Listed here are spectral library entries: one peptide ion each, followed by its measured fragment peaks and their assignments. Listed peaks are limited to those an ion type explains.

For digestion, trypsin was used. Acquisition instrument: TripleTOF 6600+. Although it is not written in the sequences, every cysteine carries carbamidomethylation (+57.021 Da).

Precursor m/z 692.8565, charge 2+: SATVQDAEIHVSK
130.0887 105 y1-NH3
147.1117 157 y1
159.0769 210 b2
234.1451 157 y2
242.1112 524 b3-H2O
260.1243 629 b3
333.2150 314 y3
359.1891 105 b4
470.2802 314 y4
613.8227 157 y11(2+)
683.8463 315 precursor-H2O(2+)
684.3324 314 precursor-NH3(2+)
783.4249 314 y7
898.4623 681 y8
1009.4861 262 y9-NH3
1026.5190 999 y9
1125.5874 681 y10
1151.5479 157 b11
1238.5887 54 b12
1297.6669 44 y12
Confidence: 99%

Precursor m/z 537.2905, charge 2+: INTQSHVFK
129.1024 20 y1-H2O
130.0865 30 y1-NH3
147.1128 56 y1
200.1399 35 a2
211.1051 33 b2-NH3
216.0966 15 int(NT)
228.1335 155 b2
294.1817 84 y2
324.1645 13 int(SHV)
329.1820 32 b3
393.2512 28 y3
414.7224 33 y7-H2O(2+)
423.7288 28 y7(2+)
472.2375 26 y8-NH3(2+)
528.2870 144 precursor-H2O(2+)
528.7802 202 precursor-NH3(2+)
530.3091 35 y4
617.3369 97 y5
663.3210 15 b6-H2O
681.3285 22 b6
728.3692 19 y6-NH3
745.3962 99 y6
780.3976 60 b7
828.4348 15 y7-H2O
846.4507 320 y7
910.4358 15 b8-NH3
927.4679 49 b8
942.4773 94 y8-H2O
960.4880 261 y8
1073.5729 999 precursor
Confidence: 99%